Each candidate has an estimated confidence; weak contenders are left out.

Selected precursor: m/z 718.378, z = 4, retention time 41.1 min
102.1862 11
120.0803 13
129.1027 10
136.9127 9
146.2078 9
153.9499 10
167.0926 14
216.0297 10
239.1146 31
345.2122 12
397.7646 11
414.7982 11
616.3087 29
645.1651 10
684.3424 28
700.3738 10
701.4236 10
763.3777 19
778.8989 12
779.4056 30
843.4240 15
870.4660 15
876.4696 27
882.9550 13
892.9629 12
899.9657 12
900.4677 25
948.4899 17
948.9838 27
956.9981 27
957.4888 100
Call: KGNYFIFDKEVGGLVNNVIFPC[+71.0371]PTK, low
Annotated peaks: 345.2122 = y3, 616.3087 = y5, 763.3777 = y6, 876.4696 = y7, 870.4660 = b7, 948.4899 = b17++, 129.1027 = y1-H2O, 882.9550 = b16-NH3++, 120.0803 = immonium F, 948.9838 = b17++ isotope

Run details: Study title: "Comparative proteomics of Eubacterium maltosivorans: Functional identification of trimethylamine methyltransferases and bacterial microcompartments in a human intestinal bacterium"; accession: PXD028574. The sample analysed here came from Eubacterium maltosivorans. Cell pellets were sonicated, reduced (DTT), denatured (urea), alkylated (acrylamide), cleaned up by PAC on speedbeads, trypsin-digested overnight; peptides analysed by nanoLC-MS/MS on an Orbitrap Exploris 480. Experimental condition: material: cells; medium: basal medium with 2.5 g/L peptone and 2.5 g/L yeast extract; time: late exponential phase. Proteins were digested with trypsin. The measurements used Orbitrap Exploris 480 as the mass spectrometer and HCD for fragmentation.